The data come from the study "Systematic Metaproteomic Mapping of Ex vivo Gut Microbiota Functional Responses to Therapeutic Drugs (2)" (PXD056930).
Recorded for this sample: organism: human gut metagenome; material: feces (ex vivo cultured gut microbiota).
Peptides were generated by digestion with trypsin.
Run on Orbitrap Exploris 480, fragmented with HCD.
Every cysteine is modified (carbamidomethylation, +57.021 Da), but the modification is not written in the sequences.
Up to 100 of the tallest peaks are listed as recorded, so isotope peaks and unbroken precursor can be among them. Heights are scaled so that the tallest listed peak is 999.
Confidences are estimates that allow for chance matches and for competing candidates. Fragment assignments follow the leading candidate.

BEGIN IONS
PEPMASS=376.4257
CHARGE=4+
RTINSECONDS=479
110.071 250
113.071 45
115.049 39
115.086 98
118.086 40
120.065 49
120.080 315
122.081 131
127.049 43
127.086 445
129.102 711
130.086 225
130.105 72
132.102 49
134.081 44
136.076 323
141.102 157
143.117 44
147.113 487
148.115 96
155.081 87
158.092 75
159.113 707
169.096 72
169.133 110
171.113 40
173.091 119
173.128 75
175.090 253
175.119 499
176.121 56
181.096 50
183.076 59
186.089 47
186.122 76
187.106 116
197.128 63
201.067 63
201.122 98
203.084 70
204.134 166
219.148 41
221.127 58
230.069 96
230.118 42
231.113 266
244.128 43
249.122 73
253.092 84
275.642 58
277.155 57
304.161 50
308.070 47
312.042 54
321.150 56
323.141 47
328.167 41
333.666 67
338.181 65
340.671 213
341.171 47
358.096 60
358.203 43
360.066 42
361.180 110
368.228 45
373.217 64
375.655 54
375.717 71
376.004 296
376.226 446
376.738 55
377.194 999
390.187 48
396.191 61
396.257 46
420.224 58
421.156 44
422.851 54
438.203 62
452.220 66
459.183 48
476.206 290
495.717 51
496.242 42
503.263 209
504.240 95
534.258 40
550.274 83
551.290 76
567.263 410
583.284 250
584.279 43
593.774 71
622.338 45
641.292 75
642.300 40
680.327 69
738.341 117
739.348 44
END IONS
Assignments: 147.113 = y1 +K | 204.134 = y2 +G | 390.187 = y4 +GE | 504.240 = y6 +GG | 641.292 = y7 +H | 321.150 = y7(2+) | 738.341 = y8 +P | 438.203 = y9(2+) +H | 495.717 = y10(2+) +D | 593.774 = y12(2+) +PV | 396.191 = y12(3+) | 203.084 = b2 +AM | 129.102 = y1-H2O | 130.086 = y1-NH3 | 186.122 = y2-H2O | 187.106 = y2-NH3 | 175.090 = a2 | 110.071 = immonium H | 130.105 = y1-H2O M+1 | 148.115 = y1 M+1 | 642.300 = y7 M+1 | 739.348 = y8 M+1
Hits:
1) AMNPVDHPHGGGEGK [high]
Chemical formula: C62H95N21O21S
Calculated monoisotopic mass: 1501.6732 Da
Precursor mass error: +0.3 ppm
Share of listed intensity explained: 25%
Bond coverage: 10 of 14